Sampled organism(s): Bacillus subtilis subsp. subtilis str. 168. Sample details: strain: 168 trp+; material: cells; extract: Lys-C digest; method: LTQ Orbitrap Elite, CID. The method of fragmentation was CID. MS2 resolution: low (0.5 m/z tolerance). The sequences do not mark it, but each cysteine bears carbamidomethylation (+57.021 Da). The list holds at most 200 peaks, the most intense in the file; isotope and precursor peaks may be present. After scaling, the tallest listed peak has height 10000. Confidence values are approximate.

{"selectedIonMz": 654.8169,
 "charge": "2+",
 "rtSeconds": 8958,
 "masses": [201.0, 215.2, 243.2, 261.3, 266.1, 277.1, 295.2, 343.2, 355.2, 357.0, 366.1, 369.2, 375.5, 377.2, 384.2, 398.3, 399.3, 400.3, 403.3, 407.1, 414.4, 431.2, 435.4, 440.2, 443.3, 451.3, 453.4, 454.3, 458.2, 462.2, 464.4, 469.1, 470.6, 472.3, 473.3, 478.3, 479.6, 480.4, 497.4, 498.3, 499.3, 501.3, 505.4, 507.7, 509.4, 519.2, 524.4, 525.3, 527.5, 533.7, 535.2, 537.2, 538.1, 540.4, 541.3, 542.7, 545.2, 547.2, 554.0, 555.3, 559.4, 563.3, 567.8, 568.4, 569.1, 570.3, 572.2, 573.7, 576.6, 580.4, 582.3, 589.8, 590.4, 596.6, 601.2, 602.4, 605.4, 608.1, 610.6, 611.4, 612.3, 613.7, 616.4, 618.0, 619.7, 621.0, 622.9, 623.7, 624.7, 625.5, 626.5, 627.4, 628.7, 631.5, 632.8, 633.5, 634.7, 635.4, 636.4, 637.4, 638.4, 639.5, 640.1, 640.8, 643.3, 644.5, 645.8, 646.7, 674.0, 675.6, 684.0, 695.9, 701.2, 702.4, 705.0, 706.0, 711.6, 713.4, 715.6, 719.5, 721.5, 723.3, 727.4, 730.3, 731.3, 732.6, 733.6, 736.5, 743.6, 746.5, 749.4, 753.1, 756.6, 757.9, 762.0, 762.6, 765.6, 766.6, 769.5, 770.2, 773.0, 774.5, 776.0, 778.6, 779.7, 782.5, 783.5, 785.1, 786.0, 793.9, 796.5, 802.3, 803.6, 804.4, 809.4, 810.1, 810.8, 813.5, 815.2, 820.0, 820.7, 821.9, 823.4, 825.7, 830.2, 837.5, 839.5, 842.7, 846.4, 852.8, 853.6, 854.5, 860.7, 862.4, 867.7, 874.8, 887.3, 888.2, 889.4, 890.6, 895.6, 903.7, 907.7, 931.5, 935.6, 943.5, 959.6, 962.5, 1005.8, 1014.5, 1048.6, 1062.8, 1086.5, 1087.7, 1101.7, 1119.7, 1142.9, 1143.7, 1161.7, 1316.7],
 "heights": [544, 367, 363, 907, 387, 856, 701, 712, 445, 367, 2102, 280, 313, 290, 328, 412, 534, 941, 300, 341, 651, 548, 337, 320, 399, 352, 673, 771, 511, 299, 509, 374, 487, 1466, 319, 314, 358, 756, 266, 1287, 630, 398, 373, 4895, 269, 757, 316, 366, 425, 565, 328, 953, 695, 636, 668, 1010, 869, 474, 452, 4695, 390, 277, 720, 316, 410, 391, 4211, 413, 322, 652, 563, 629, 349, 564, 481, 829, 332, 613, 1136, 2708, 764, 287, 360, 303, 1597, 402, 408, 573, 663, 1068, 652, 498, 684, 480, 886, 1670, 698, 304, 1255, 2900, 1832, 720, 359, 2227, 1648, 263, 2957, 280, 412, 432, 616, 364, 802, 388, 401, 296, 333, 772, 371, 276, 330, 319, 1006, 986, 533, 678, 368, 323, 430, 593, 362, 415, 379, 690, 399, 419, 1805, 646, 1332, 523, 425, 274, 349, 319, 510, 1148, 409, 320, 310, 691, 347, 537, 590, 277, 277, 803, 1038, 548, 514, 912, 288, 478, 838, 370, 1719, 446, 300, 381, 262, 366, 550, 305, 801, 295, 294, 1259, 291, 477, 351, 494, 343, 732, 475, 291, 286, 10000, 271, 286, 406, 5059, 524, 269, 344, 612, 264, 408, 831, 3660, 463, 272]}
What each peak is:
277.1 → y2-H2O
295.2 → y2
343.2 → b3
366.1 → y3
472.3 → b8^2+
507.7 → b9^2+
545.2 → b5
572.2 → b10^2+
645.8 → parent-H2O^2+
701.2 → b6
702.4 → b6 isotope
830.2 → b7
895.6 → y7
943.5 → b8
1014.5 → b9
1143.7 → b10
Best candidate: (carb)-VEAAMRELAEF (85%) / another sequence or form (15%)
Modifications: carbamylation on the N-terminus
Molecular formula: C56H89N15O19S
Error: +1.0 ppm
Cleavages seen: 8 of 10
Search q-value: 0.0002
Source protein: 2-oxoisovalerate dehydrogenase subunit beta (bfmBAB, P37941)
Location: 317-327
Organism: Bacillus subtilis
Measured neutral mass: 1307.619 Da